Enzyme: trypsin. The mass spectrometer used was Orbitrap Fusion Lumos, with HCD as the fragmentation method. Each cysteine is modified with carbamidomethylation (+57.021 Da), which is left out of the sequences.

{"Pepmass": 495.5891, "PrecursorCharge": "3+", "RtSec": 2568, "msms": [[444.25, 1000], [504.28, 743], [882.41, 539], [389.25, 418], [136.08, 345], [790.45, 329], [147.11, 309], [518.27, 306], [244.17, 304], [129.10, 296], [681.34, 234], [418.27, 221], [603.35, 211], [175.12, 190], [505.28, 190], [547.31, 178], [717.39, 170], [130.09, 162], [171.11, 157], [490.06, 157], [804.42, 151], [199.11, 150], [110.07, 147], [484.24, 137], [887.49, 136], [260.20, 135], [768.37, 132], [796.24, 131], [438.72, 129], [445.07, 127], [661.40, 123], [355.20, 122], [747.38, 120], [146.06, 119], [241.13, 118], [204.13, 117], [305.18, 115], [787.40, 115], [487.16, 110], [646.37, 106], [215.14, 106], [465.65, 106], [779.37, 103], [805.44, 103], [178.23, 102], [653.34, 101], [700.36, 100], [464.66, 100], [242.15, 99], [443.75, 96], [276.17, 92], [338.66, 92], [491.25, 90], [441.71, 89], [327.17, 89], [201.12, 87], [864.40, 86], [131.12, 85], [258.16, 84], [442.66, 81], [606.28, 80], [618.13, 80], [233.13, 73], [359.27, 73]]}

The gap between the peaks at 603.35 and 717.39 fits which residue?
The spacing of 114.04 matches asparagine (N), whose residue mass is 114.04.

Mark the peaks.
- 175.12: y1 +R
- 276.17: y2 +T
- 389.25: y3 +I
- 504.28: y4 +D
- 603.35: y5 +V
- 717.39: y6 +N
- 804.42: y7 +S
- 484.24: y8^2 +Y
- 258.16: b2 +TR
- 518.27: b4 +PY
- 681.34: b5 +Y
- 768.37: b6 +S
- 882.41: b7 +N
- 441.71: b7^2
- 491.25: b8^2 +V
- 700.36: y6-17
- 787.40: y7-17
- 241.13: b2-17
- 864.40: b7-18
- 653.34: a5
- 136.08: Y immonium

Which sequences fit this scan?
TRPYYSNVDITR - secure, 99%

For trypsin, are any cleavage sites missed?
There are none.

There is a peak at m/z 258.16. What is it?
m/z 258.16 is b2: the first 2 residues (TR), charge 1+.